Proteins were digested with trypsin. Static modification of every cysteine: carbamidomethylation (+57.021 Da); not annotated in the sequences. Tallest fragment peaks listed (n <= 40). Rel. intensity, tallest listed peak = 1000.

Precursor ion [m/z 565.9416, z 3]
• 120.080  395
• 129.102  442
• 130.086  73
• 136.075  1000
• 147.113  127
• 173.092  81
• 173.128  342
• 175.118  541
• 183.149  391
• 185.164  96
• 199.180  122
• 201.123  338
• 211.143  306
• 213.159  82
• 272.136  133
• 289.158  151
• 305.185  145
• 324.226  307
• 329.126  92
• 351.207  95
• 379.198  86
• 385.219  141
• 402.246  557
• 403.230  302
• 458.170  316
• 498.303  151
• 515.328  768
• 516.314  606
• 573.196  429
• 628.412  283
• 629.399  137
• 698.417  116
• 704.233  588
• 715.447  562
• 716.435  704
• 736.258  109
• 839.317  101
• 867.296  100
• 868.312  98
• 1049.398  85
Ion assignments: -
Peptide matches: unassigned